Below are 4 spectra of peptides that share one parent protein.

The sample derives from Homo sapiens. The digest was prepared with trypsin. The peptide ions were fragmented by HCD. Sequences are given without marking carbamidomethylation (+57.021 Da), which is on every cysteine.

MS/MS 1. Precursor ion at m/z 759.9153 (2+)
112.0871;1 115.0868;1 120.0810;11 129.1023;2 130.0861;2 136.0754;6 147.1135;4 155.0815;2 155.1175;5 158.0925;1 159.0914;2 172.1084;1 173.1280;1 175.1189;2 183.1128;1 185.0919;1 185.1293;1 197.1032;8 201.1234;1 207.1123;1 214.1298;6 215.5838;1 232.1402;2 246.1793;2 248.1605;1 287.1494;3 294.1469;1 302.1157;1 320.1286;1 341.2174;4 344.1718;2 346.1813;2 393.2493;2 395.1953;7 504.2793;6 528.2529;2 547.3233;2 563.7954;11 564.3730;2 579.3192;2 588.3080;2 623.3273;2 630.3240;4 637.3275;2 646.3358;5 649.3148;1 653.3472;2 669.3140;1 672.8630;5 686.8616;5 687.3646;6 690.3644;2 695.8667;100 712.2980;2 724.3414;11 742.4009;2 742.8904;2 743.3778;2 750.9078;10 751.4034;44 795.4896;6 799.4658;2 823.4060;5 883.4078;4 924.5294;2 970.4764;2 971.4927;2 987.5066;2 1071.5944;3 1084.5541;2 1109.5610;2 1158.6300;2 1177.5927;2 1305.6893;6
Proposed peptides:
#1 GRFSFEVFRFVK - 0.99
Labelled peaks: Imm-R-NH3 (112.0871); Imm-F (120.0810); y(1)-H2O (129.1023); y(1)-NH3 (130.0861); y(1) (147.1135); b(2)-NH3 (197.1032); b(2) (214.1298); y(2) (246.1793); b(3)-NH3 (344.1718); y(3) (393.2493); b(9)++ (563.7954); b(10)++ (637.3275); y(10)++ (653.3472); b(11)++ (686.8616); b(11)++ isotope (687.3646); b(6) (724.3414); precursor-H2O++ (750.9078); precursor-NH3++ (751.4034); y(6) (795.4896); b(7) (823.4060); y(7) (924.5294); b(8) (970.4764); y(8) (1071.5944); b(9)-NH3 (1109.5610); y(9) (1158.6300); y(10) (1305.6893)

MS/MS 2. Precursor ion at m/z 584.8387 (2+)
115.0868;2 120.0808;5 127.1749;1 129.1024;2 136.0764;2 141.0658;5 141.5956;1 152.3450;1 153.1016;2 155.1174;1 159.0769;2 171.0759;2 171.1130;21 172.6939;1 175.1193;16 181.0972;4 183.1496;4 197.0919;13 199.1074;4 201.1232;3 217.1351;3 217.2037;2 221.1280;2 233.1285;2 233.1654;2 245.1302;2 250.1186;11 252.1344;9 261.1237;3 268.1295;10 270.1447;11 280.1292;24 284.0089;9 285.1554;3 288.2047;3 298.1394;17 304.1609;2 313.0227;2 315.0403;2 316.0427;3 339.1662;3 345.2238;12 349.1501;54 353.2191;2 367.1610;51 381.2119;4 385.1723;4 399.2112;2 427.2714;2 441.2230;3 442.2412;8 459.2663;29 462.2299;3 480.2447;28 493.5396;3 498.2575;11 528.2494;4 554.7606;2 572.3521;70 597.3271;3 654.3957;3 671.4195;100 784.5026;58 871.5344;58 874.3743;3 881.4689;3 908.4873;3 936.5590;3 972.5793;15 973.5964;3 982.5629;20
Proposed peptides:
#1 [+42.0106]-GPTSLVLNGIR - 0.99
Labelled peaks: int. GI (171.1130); y(1) (175.1193); int. PT-H2O (181.0972); b(2) (197.0919); int. PT (199.1074); int. SL (201.1232); a(3) (270.1447); b(3)-H2O (280.1292); int. LNG (285.1554); y(2) (288.2047); b(3) (298.1394); y(3) (345.2238); b(4)-H2O (367.1610); b(4) (385.1723); y(8)-H2O++ (427.2714); y(4)-NH3 (442.2412); y(4) (459.2663); b(5)-H2O (480.2447); b(5) (498.2575); y(5) (572.3521); b(6) (597.3271); y(6)-NH3 (654.3957); y(6) (671.4195); y(7) (784.5026); y(8) (871.5344); b(9) (881.4689); y(9) (972.5793)

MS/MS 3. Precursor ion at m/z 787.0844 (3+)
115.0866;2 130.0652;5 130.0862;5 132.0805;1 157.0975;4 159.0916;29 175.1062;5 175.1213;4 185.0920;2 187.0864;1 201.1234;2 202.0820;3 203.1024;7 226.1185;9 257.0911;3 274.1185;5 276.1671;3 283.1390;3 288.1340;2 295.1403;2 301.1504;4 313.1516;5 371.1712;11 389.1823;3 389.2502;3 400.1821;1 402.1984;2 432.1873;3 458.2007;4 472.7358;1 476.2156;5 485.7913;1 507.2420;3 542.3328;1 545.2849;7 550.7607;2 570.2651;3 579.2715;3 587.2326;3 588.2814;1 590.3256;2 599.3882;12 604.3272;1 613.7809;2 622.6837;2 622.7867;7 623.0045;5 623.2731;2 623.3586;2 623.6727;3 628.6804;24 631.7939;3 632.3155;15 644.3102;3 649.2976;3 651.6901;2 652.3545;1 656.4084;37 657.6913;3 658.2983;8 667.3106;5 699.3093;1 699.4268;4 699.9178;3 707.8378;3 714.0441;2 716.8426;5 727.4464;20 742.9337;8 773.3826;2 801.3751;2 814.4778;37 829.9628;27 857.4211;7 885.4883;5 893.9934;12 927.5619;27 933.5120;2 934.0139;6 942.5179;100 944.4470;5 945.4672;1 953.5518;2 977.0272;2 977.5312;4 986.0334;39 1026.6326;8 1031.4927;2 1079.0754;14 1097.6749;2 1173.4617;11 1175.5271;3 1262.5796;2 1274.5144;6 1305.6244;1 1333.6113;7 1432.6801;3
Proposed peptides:
#1 RTTWSPQSSSGSAVLSAGPIITR - 0.99
Labelled peaks: int. SP-CO (157.0975); Imm-W (159.0916); int. TT-CO (175.1062); y(1) (175.1213); int. SP (185.0920); int. LS (201.1234); int. TT (203.1024); int. PQ (226.1185); int. WS (274.1185); y(2) (276.1671); int. TW (288.1340); int. SPQ-H2O (295.1403); int. SPQ (313.1516); int. WSP (371.1712); int. TTW (389.1823); y(3) (389.2502); int. SPQS (400.1821); b(8)++ (472.7358); int. TTWS (476.2156); b(9)-H2O++ (507.2420); b(4) (545.2849); b(10)-H2O++ (550.7607); b(11)-H2O++ (579.2715); b(11)++ (588.2814); y(5) (599.3882); b(12)-H2O++ (622.7867); b(12)-NH3++ (623.2731); b(12)++ (631.7939); b(5) (632.3155); y(6) (656.4084); b(13)-H2O++ (658.2983); b(13)++ (667.3106); b(14)-H2O++ (707.8378); b(14)++ (716.8426); y(7) (727.4464); b(15)++ (773.3826); y(8) (814.4778); b(7) (857.4211); y(9) (927.5619); b(8) (944.4470); y(10) (1026.6326); b(9) (1031.4927); y(11) (1097.6749); b(12) (1262.5796); a(13) (1305.6244); b(13) (1333.6113); b(14) (1432.6801)

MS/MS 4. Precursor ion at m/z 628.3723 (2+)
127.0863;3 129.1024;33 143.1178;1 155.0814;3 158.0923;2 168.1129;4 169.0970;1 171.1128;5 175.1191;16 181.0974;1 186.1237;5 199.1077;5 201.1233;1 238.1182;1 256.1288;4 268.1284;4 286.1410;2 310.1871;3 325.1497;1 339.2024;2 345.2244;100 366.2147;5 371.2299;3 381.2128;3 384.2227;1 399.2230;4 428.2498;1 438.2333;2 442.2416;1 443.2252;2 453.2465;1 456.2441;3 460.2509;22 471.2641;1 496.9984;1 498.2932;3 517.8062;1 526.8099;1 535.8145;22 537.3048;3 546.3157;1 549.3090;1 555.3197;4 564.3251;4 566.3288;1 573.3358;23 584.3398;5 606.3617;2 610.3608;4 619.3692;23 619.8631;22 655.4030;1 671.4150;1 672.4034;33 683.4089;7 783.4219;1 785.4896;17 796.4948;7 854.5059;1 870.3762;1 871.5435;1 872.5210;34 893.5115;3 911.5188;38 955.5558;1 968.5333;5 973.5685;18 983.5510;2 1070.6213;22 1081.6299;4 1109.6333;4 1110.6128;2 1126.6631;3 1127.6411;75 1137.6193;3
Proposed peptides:
#1 KGPTSLVLN[+0.9840]GIR - 0.99
Labelled peaks: int. GP-CO (127.0863); int. GI-CO (143.1178); int. GP (155.0814); y(1)-NH3 (158.0923); b(2)-H2O (168.1129); b(2)-NH3 (169.0970); int. GI (171.1128); y(1) (175.1191); int. PT-H2O (181.0974); b(2) (186.1237); int. PT (199.1077); int. SL (201.1233); int. GPT-H2O (238.1182); int. GPT (256.1288); int. PTS-H2O (268.1284); int. PTS (286.1410); y(3) (345.2244); b(4)-H2O (366.2147); b(4) (384.2227); int. PTSL (399.2230); y(8)-NH3++ (428.2498); y(4)-H2O (442.2416); y(4)-NH3 (443.2252); b(5)-H2O (453.2465); y(4) (460.2509); int. PTSLV (498.2932); y(10)-H2O++ (526.8099); y(10)++ (535.8145); y(11)-H2O++ (555.3197); y(11)++ (564.3251); b(6)-H2O (566.3288); y(5) (573.3358); b(6) (584.3398); precursor-H2O++ (619.3692); precursor-NH3++ (619.8631); y(6) (672.4034); b(7) (683.4089); y(7) (785.4896); b(8) (796.4948); y(8)-H2O (854.5059); y(8) (872.5210); b(9)-H2O (893.5115); b(9) (911.5188); y(9)-H2O (955.5558); b(10) (968.5333); y(9) (973.5685); y(10) (1070.6213); b(11) (1081.6299); y(11)-H2O (1109.6333); y(11)-NH3 (1110.6128); y(11) (1127.6411)

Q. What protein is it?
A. Zona pellucida-like domain-containing protein 1 (ZPLD1, Q8TCW7).

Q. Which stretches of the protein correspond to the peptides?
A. GRFSFEVFRFVK (272-283), RTTWSPQSSSGSAVLSAGPIITR (324-346), KGPTSLVLNGIR (399-410), GPTSLVLNGIR (400-410).

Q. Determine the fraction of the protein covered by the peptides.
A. 47 of 415 residues, which is 11%.